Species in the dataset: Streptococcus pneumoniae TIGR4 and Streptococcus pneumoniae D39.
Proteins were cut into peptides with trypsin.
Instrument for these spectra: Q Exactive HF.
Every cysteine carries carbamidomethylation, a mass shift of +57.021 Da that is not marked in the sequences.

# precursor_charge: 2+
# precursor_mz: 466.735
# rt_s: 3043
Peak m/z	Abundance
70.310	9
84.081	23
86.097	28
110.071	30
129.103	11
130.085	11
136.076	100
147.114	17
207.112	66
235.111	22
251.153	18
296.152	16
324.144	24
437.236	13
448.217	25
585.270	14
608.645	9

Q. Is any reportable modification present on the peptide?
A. The answer is no.

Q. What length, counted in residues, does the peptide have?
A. Peptide length = 7 residues.

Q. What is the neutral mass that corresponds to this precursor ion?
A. Mass (neutral) 931.455 Da, computed as (m/z − 1.00728) × 2.

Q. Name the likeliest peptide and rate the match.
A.
1. AYIHWDK - 98%

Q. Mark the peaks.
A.
m/z 84.081: imm K-NH3
m/z 86.097: imm L/I
m/z 110.071: imm H
m/z 129.103: y1-H2O
m/z 130.085: y1-NH3
m/z 136.076: imm Y
m/z 147.114: y1
m/z 207.112: a2
m/z 235.111: b2
m/z 251.153: int(IH)
m/z 296.152: int(HW-CO)
m/z 324.144: int(HW)
m/z 448.217: y3
m/z 585.270: y4

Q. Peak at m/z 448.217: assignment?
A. The peak at m/z 448.217 is the ion y3, which here means the last 3 residues (WDK), charge 1+.

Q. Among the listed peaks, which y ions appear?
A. y1, y3 and y4.